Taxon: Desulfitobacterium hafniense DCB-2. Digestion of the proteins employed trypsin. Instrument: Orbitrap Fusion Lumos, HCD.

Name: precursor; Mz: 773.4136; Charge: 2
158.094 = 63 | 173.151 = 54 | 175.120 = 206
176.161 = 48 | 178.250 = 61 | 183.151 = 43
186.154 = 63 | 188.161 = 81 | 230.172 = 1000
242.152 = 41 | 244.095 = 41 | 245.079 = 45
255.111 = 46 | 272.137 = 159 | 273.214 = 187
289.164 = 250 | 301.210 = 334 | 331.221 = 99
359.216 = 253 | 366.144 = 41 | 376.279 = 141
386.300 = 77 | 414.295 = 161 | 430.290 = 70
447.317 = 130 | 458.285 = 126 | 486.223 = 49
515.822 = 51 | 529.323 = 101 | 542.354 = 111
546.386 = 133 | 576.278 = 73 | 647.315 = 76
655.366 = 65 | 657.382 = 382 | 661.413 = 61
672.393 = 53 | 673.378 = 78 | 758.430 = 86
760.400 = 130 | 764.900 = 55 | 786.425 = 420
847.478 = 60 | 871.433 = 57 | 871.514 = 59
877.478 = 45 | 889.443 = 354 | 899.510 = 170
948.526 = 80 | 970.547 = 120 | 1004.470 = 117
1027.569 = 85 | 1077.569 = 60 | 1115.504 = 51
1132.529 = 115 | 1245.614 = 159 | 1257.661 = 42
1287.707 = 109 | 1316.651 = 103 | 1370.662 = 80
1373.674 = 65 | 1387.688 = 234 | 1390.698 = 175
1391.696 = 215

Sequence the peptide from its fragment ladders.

Precursor: m/z 773.4136; charge: 2+; neutral mass: 1544.813 Da.

y ladder, read from the C-terminal end, beginning with water plus a proton (19.018):
y1 175.120: +156.102 = R
y2 289.164: +114.044 = N
y 576.278: +287.114 = a gap that fits T + W (order open)
y 647.315: +71.037 = A
y 760.400: +113.085 = L/I
y 889.443: +129.043 = E
y 1004.470: +115.027 = D
y 1132.529: +128.059 = Q
y 1245.614: +113.085 = L/I
From the last y ion to the intact peptide (MH+): 300.21 = A with the terminal +229.16

b series (read from the N-terminus; start 1.007, a proton):
b1 301.210: +300.203 = A with the terminal +229.16
b2 414.295: +113.085 = L/I
b3 542.354: +128.059 = Q
b4 657.382: +115.028 = D
b5 786.425: +129.043 = E
b6 899.510: +113.085 = L/I
b7 970.547: +71.037 = A
b8 1027.569: +57.022 = G
b10 1257.661: +230.092 = a gap that fits E + T, or M + V (order open)
Difference between MH+ less water and the last b ion: 270.15 = a gap that fits N + R (order open)

Partial sequence: [TMT6plex]-ALQDELAG{230.092}NR. Each L may be isoleucine.

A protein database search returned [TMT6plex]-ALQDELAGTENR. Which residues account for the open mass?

230.092 Da is TE, whose residues add up to 230.090.
Total: 1544.800 Da calculated, 1544.813 Da from the precursor.

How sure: 99%
Fragment matches:
175.120  y1
289.164  y2
576.278  y5
647.315  y6
760.400  y7
889.443  y8
1004.470  y9
1132.529  y10
1245.614  y11
301.210  b1
414.295  b2
542.354  b3
657.382  b4
786.425  b5
899.510  b6
970.547  b7
1027.569  b8
1257.661  b10
158.094  y1-NH3
272.137  y2-NH3
871.433  y8-H2O
1115.504  y10-NH3
273.214  a1
386.300  a2
758.430  a5
871.514  a6
764.900  precursor-NH3++
242.152  int(LQ)
244.095  int(QD)
245.079  int(DE)
486.223  int(LQDE)
230.172  intact tag